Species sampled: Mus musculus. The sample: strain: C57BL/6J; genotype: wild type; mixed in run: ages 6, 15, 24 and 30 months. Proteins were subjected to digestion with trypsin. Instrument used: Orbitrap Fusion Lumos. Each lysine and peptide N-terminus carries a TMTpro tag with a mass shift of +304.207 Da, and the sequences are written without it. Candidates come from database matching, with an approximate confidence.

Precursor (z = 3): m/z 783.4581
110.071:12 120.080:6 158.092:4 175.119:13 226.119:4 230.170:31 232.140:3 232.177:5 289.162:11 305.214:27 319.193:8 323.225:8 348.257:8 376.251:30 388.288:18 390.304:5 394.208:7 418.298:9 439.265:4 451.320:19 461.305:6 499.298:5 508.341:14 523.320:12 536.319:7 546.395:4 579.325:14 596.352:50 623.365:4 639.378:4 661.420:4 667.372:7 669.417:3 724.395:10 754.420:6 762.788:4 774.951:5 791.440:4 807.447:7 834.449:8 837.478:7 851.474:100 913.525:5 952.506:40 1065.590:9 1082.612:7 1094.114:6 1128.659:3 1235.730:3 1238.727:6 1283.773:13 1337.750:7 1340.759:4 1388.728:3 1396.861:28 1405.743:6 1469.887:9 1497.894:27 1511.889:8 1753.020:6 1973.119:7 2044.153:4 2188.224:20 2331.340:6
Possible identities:
1. AFGSGIDIKPGTPPIGGR (99%)
Chemical formula: C94[13C]14H176N24[15N]4O29
Calculated mass: 2347.3509 Da
Precursor mass error: +0.7 ppm
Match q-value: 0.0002
Stretches of unproven order: G3-S4, G11-T12, P14-I15
Marked peaks:
110.071 12 none
120.080 6 immonium F
158.092 4 y1-17
175.119 13 y1
226.119 4 none
230.170 31 none
232.140 3 y2
232.177 5 none
289.162 11 y3
305.214 27 whole tag
319.193 8 none
323.225 8 none
348.257 8 a1
376.251 30 b1
388.288 18 none
390.304 5 none
394.208 7 none
418.298 9 none
439.265 4 none
451.320 19 none
461.305 6 none
499.298 5 y5
508.341 14 none
523.320 12 b2
536.319 7 none
546.395 4 int(IK)
579.325 14 y6-17
596.352 50 y6
623.365 4 none
639.378 4 a4
661.420 4 int(DIK)
667.372 7 b4
669.417 3 none
724.395 10 b5
754.420 6 y8
762.788 4 none
774.951 5 none
791.440 4 none
807.447 7 none
834.449 8 y9-17
837.478 7 b6
851.474 100 y9
913.525 5 y16^2
952.506 40 b7
1065.590 9 b8
1082.612 7 none
1094.114 6 none
1128.659 3 none
1235.730 3 none
1238.727 6 none
1283.773 13 y10
1337.750 7 none
1340.759 4 none
1388.728 3 none
1396.861 28 y11
1405.743 6 none
1469.887 9 none
1497.894 27 b9
1511.889 8 y12
1753.020 6 b12
1973.119 7 y17
2044.153 4 none
2188.224 20 none
2331.340 6 none